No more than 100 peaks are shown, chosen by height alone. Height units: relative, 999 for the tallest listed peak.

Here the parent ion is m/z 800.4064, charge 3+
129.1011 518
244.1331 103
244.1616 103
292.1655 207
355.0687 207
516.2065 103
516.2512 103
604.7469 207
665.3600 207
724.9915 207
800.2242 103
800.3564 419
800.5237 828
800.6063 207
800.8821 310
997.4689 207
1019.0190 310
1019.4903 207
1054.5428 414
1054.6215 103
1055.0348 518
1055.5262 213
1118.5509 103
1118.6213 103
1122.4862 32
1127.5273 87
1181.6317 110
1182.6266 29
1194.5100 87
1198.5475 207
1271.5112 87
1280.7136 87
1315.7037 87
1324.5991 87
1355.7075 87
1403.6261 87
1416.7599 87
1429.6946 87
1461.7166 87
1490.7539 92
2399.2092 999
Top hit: YKAFETVVDKHSNTVYWSPK
Assignment confidence: 0.90
Modifications: none
Molecular formula: C112H163N27O32
Calculated monoisotopic mass: 2398.1957 Da
Intensity explained: 28%
Backbone bonds with an ion: 5 of 19
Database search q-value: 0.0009
Neutral mass: 2398.197 Da
Stretches of unproven order: Y1-K2, F4-V8, D9-K10, H11-S18, P19-K20
Assignments: 244.1616 y2; 1461.7166 y12; 1019.0190 y17 2+; 1054.5428 y18 2+; 292.1655 b2; 1181.6317 b10; 1118.5509 b19-NH3 2+; 2399.2092 precursor; 1182.6266 b10 iso1

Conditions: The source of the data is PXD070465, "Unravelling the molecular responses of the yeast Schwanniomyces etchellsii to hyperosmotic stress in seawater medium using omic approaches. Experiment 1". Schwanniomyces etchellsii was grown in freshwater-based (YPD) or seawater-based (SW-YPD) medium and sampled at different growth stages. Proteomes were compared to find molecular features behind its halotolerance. Proteolysis was carried out with trypsin. These spectra were measured on TripleTOF 6600+.